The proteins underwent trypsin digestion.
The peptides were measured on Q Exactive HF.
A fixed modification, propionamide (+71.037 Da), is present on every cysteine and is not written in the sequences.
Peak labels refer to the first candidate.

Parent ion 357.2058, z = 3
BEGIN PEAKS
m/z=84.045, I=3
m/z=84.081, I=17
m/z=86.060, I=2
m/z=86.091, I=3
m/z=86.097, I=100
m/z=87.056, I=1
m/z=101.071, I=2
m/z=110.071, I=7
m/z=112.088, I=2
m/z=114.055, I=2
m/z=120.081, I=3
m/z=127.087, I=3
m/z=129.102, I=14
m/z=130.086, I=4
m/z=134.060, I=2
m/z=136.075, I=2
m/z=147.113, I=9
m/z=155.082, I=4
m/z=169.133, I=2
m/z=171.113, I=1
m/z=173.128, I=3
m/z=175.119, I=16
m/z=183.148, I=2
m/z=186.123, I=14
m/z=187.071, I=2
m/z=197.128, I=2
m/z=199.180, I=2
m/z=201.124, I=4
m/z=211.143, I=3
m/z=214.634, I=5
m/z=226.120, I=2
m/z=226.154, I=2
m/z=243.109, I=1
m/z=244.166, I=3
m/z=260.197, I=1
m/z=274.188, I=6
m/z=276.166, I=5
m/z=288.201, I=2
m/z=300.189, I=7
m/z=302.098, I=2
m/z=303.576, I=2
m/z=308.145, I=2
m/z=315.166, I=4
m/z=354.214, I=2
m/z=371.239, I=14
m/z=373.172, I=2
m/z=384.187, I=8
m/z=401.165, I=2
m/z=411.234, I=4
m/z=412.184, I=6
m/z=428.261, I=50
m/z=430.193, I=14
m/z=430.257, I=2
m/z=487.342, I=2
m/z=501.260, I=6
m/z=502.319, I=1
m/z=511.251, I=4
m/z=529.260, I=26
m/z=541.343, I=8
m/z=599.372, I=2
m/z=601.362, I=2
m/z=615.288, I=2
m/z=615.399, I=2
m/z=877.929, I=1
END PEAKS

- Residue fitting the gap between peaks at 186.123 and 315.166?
  The spacing comes out at 129.043. That corresponds to glutamate (E), residue mass 129.043.

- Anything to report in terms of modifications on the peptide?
  None to report.

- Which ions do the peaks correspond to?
  y1 (175.119), y2 (274.188), y3 (371.239), y4 (428.261), y4 2+ (214.634), y5 (541.343), b2 (186.123), b3 (315.166), b4 (430.193), b5 (529.260), y3-NH3 (354.214), y4-NH3 (411.234), b4-H2O (412.184), b5-H2O (511.251), int GP-CO (127.087), int GP (155.082), int PV-CO (169.133), int LG (171.113), int GE (187.071), int PV (197.128), int GED (302.098), int GEDV (401.165), Imm-E-H2O (84.045), Imm-K-NH3 (84.081), Imm-L/I (86.097), Imm-R-NH3 (112.088)

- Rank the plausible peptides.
  KGEDVLGPVR
Confidence in the match: 99%

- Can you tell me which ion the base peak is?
  Ion: Imm-L/I. m/z: 86.097. Corresponds to the immonium ion of leucine or isoleucine.

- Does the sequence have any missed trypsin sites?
  No cut occurred after K1, so the count is 1.